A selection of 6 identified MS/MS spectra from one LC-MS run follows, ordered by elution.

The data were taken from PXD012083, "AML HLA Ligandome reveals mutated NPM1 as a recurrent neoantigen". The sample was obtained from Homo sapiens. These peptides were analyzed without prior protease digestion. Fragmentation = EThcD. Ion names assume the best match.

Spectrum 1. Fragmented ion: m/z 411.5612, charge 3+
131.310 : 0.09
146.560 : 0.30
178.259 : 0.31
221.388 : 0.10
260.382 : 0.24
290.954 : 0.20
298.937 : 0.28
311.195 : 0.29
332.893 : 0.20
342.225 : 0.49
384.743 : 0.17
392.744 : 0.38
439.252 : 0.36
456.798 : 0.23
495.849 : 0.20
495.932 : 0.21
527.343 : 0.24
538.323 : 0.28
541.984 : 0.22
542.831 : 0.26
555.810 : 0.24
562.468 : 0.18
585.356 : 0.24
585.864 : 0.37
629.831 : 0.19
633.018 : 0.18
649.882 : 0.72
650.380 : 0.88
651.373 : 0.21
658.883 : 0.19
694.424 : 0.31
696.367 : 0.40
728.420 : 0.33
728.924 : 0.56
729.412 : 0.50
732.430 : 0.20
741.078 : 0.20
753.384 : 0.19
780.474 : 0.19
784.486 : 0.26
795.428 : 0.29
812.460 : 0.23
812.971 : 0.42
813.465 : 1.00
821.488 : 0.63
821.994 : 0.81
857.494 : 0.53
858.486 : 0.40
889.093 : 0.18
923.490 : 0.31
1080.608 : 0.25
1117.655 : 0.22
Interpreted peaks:
| m/z | ion |
|---|---|
| 696.367 | z5 |
| 795.428 | z6 +V |
| 923.490 | z7 +Q |
| 311.195 | c2 +HR |
| 439.252 | c3 +Q |
| 538.323 | c4 +V |
| 694.424 | c5 +R |
| 542.831 | c8(2+) +KYV |
| 1080.608 | z8+1 |
Best hit: HRQVRKYVM(+15.99), probability 90%

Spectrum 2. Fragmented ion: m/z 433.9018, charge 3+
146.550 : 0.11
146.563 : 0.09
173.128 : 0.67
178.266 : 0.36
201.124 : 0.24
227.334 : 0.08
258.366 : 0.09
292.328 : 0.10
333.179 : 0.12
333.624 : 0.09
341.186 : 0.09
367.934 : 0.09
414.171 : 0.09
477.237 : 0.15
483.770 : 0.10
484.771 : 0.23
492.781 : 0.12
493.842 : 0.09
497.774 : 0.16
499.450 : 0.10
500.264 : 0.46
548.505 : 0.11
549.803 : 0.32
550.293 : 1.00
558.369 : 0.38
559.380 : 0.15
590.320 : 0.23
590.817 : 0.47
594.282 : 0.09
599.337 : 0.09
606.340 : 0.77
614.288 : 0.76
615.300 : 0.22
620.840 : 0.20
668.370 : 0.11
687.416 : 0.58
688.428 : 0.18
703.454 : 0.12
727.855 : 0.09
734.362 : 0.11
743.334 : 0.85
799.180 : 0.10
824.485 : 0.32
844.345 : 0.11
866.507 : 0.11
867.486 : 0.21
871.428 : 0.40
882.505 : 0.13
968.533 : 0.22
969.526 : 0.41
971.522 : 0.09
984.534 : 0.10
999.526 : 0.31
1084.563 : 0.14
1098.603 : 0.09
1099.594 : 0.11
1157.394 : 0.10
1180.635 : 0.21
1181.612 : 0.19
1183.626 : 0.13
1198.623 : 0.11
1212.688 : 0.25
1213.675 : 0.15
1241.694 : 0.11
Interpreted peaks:
| m/z | ion |
|---|---|
| 984.534 | y9 |
| 492.781 | y9(2+) |
| 1099.594 | y10 +D |
| 550.293 | y10(2+) |
| 558.369 | z5 |
| 687.416 | z6 +E |
| 824.485 | z7 +H |
| 968.533 | z9 +SG |
| 484.771 | z9(2+) |
| 201.124 | b2 +SL |
| 333.179 | c3 +SLD |
| 477.237 | c5 +SG |
| 614.288 | c6 +H |
| 743.334 | c7 +E |
| 871.428 | c8 +K |
| 999.526 | c9 +K |
| 500.264 | c9(2+) |
| 1098.603 | c10 +V |
| 549.803 | c10(2+) |
| 606.340 | c11(2+) +I |
| 483.770 | y9-18(2+) |
| 559.380 | z5+1 |
| 688.428 | z6+1 |
| 882.505 | z8+1 |
| 1084.563 | z10+1 |
| 173.128 | a2 |
Best hit: SLDSGHEKKVIS, probability 99%

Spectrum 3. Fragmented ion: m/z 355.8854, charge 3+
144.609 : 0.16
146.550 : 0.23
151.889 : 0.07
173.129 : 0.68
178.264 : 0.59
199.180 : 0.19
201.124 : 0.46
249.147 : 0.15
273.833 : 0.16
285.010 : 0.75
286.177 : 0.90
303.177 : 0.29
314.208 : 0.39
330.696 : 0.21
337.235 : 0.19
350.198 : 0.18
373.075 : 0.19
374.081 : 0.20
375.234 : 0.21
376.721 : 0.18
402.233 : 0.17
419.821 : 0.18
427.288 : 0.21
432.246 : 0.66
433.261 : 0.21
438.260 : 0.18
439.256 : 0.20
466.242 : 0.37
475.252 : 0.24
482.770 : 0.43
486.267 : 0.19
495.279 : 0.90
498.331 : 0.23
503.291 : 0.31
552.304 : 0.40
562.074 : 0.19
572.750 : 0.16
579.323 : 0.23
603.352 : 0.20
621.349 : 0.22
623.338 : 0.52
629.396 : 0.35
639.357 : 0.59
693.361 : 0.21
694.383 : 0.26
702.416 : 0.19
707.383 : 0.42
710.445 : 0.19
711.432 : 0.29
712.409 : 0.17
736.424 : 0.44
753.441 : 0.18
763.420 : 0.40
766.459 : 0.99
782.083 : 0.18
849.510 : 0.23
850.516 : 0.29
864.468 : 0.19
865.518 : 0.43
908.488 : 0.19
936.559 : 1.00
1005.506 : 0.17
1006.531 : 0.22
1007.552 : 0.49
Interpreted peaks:
| m/z | ion |
|---|---|
| 639.357 | y6 |
| 376.721 | y7(2+) +L |
| 865.518 | y8 +I |
| 433.261 | y8(2+) |
| 438.260 | z4 |
| 552.304 | z5 +N |
| 623.338 | z6 +A |
| 736.424 | z7 +L |
| 849.510 | z8 +I |
| 201.124 | b2 +TV |
| 314.208 | b3 +I |
| 427.288 | b4 +L |
| 498.331 | b5 +A |
| 629.396 | c6 |
| 766.459 | c7 +H |
| 936.559 | c9 +VA |
| 850.516 | z8+1 |
| 173.129 | a2 |
Best hit: TVILANHVAK, probability 99%

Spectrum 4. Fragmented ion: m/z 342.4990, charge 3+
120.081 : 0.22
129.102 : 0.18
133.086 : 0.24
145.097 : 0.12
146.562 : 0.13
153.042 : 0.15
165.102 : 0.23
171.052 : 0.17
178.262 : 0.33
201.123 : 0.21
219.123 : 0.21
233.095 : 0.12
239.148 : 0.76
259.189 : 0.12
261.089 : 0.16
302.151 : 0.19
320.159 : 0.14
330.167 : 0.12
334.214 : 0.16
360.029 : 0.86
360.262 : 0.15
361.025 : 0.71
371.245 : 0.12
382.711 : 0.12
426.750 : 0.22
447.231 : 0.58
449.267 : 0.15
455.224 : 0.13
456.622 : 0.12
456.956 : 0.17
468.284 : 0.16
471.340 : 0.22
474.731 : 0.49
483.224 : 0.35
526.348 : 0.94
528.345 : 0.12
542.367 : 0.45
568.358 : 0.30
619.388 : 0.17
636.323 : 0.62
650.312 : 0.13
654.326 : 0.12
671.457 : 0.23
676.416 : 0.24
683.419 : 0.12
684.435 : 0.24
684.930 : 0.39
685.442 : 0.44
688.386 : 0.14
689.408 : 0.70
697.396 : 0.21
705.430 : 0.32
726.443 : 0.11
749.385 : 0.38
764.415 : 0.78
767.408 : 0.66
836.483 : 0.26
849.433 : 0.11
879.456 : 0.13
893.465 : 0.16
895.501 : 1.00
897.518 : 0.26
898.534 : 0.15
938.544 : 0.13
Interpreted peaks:
| m/z | ion |
|---|---|
| 650.312 | z5 |
| 749.385 | z6 +V |
| 261.089 | b2 +ME |
| 636.323 | c5 |
| 764.415 | c6 +K |
| 382.711 | c6(2+) |
| 893.465 | c7 +E |
| 447.231 | c7(2+) |
| 233.095 | a2 |
Best hit: MEVKMKEM, probability 99%

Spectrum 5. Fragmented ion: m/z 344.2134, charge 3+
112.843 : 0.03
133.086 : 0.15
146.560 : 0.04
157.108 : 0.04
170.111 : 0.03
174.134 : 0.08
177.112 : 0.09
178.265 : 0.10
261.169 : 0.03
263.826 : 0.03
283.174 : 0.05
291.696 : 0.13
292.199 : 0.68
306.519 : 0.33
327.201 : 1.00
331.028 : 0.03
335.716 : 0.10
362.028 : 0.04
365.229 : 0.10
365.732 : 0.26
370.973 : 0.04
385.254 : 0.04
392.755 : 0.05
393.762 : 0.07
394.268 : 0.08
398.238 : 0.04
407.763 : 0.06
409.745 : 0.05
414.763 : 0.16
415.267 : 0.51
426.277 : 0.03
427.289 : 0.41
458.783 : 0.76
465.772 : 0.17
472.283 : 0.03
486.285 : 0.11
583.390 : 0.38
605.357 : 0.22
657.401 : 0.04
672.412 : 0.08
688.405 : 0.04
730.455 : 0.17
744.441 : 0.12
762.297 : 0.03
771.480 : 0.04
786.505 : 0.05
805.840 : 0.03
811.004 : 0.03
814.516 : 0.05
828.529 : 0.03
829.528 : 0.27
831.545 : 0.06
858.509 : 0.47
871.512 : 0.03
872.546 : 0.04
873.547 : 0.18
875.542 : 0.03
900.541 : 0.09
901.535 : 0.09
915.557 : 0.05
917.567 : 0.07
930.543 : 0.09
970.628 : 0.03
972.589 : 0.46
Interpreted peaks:
| m/z | ion |
|---|---|
| 605.357 | z5 |
| 858.509 | z7 +RP |
| 157.108 | b2(2+) +RR |
| 174.134 | c1 +R |
| 427.289 | c3 +RP |
| 583.390 | c4 +R |
| 292.199 | c4(2+) |
| 730.455 | c5 +F |
| 365.732 | c5(2+) |
| 829.528 | c6 +V |
| 415.267 | c6(2+) |
| 458.783 | c7(2+) +S |
| 398.238 | b6-17(2+) |
| 915.557 | c7-1 |
Best hit: RRPRFVSL, probability 99%

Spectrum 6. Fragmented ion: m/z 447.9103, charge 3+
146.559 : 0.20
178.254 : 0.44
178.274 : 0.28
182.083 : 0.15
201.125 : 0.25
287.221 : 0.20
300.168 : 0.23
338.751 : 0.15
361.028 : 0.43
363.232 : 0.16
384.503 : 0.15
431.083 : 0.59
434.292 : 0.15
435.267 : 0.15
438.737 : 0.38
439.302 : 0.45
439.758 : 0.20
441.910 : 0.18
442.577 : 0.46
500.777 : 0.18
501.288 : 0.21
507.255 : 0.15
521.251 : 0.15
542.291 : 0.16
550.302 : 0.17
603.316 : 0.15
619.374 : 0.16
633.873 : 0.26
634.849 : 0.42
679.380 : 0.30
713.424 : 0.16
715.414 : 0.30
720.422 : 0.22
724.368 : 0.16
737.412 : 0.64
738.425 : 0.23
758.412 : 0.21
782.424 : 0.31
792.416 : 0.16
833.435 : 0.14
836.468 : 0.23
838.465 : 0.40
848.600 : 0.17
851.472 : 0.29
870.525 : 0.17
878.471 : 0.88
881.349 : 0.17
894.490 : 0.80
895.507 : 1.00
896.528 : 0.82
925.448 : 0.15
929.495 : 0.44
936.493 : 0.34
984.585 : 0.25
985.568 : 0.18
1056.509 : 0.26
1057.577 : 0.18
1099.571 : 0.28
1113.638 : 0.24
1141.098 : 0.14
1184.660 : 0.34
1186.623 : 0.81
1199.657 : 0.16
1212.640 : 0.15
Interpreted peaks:
| m/z | ion |
|---|---|
| 925.448 | y8 |
| 724.368 | z6 |
| 1056.509 | z9 +FAN |
| 287.221 | c2 +RI |
| 434.292 | c3 +F |
| 619.374 | c5 +AN |
| 720.422 | c6 +T |
| 936.493 | c8 +ES |
| 1099.571 | c9 +Y |
| 1212.640 | c10 +L |
| 441.910 | prec-18(3+) |
Best hit: RIFANTESYLK, probability 90%